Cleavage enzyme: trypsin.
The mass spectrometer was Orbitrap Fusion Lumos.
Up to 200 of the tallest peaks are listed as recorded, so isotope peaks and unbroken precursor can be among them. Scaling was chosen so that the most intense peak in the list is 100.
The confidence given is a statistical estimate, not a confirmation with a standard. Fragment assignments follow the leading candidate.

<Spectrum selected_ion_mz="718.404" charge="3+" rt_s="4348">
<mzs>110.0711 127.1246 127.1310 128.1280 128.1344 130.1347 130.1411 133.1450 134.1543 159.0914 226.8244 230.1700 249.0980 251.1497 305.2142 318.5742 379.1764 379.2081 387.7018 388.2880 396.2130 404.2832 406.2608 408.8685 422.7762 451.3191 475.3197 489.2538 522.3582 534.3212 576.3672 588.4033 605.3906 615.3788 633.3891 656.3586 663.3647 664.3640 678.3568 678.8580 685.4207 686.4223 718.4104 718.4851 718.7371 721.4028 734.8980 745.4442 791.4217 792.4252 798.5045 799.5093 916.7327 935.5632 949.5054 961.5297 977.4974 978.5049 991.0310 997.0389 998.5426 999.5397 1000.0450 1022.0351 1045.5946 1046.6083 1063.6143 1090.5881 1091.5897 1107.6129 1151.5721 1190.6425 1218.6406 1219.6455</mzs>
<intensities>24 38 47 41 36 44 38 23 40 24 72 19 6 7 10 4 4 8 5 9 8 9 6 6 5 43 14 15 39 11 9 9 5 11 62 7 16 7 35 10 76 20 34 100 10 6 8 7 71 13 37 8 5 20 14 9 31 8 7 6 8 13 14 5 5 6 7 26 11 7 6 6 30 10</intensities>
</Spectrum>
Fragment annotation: 110.0711 immonium H | 127.1246 reporter | 127.1310 reporter | 128.1280 reporter | 128.1344 reporter | 130.1347 reporter | 130.1411 reporter | 133.1450 reporter | 134.1543 reporter | 159.0914 immonium W | 251.1497 int HL | 305.2142 intact tag | 379.2081 int LQH | 406.2608 b1 | 451.3191 y1 | 522.3582 y2 | 534.3212 b2 | 663.3647 b3 | 664.3640 b3 M+1 | 678.3568 b8 2+ | 678.8580 b8 2+ M+1 | 685.4207 y3 | 686.4223 y3 M+1 | 734.8980 b9 2+ | 791.4217 b4 | 792.4252 b4 M+1 | 798.5045 y4 | 799.5093 y4 M+1 | 935.5632 y5 | 949.5054 a5 | 977.4974 b5 | 978.5049 b5 M+1 | 1046.6083 y6-NH3 | 1063.6143 y6 | 1090.5881 b6 | 1091.5897 b6 M+1 | 1190.6425 a7 | 1218.6406 b7 | 1219.6455 b7 M+1
Proposed peptide: [TMTpro]-TQEQWLQHLYAK[TMTpro] 99%
PTMs: a TMTpro tag on the N-terminus and a TMTpro tag on K12; Chemical formula: C87[13C]14H155N21[15N]4O26; Bonds covered: 11 of 11; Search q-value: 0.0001